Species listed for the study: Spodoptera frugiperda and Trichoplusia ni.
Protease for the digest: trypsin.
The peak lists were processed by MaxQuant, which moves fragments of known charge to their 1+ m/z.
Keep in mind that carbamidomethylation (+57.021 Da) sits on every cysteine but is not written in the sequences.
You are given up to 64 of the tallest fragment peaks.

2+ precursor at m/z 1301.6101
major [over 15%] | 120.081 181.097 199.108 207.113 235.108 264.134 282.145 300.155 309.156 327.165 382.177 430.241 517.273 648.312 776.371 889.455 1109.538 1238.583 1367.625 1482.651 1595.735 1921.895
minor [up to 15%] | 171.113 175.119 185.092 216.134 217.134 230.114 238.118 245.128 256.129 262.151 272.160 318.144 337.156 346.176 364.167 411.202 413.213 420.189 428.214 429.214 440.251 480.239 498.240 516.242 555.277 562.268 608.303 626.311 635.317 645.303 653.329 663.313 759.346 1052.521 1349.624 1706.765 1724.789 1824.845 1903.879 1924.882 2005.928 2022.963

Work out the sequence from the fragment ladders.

Precursor neutral mass is 2601.206 Da (m/z 1301.6101, charge state 2+).

y ions, from the C-terminus, starting at water plus a proton (19.018):
y1 175.119: +156.101 = R
y2 262.151: +87.032 = S
y4 430.241: +168.090 = possibly A + P (order not shown)
y5 517.273: +87.032 = S
y6 648.312: +131.039 = M
y7 776.371: +128.059 = Q
y8 889.455: +113.084 = L/I
y9 1052.521: +163.066 = Y
y10 1109.538: +57.017 = G
y11 1238.583: +129.045 = E
y12 1367.625: +129.042 = E
y13 1482.651: +115.026 = D
y14 1595.735: +113.084 = L/I
y16 1824.845: +229.110 = possibly Q + T (order not shown)
y17 1921.895: +97.050 = P
Delta (MH+ - last y): 680.32 = a gap, left open

Here is the b series, read from the N-terminus and starting from a proton (1.007):
b2 235.108: +234.101 = possibly A + Y, or F + S, or H + P (order not shown)
b3 382.177: +147.069 = F

Given the precursor mass, the b ion at 382.177 and the y ion at 1921.895 break bonds that are 299.15 apart: possibly L/I + W (order not shown)

These steps get as far as (234.101 Da)F(299.15 Da)P(229.110 Da)LDEEGYLQMS(168.090 Da)SR, leaving the gaps open. Mass does not tell L from I, so L stands for either.

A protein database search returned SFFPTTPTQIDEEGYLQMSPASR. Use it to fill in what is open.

234.101 = SF (calculated 234.100)
299.15 = PTT (calculated 299.148)
229.110 = TQ (calculated 229.106)
168.090 = PA (calculated 168.090)
The whole peptide comes to 2601.206 Da, against 2601.206 measured.

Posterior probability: 99%
Peak labels:
  1921.895 y17
  282.145 internal PTT-H2O
  1482.651 y13
  430.241 y4
  1109.538 y10
  120.081 imm(F)
  517.273 y5
  1367.625 y12
  235.108 b2
  207.113 a2
  327.165 internal PTQ
  181.097 internal PT-H2O
  776.371 y7
  1595.735 y14
  648.312 y6
  889.455 y8
  1238.583 y11
  199.108 internal PT
  309.156 internal PTQ-H2O
  300.155 internal PTT
  382.177 b3
  171.113 internal PT-CO
  175.119 y1
  440.251 internal PTQI
  555.277 internal PTQID
  1052.521 y9
  185.092 internal SP
  1903.879 y17-H2O
  663.313 b6-H2O
  1824.845 y16
  1706.765 y15-NH3
  245.128 y2-NH3
  2005.928 y18-NH3
  238.118 internal SPA-H2O
  364.167 b3-H2O
  413.213 y4-NH3
  262.151 y2
  626.311 internal PTTPTQ
  346.176 internal FPT
  1349.624 y12-H2O
  256.129 internal SPA
  759.346 y7-NH3
  562.268 b5-H2O
  428.214 internal TPTQ
  230.114 internal TQ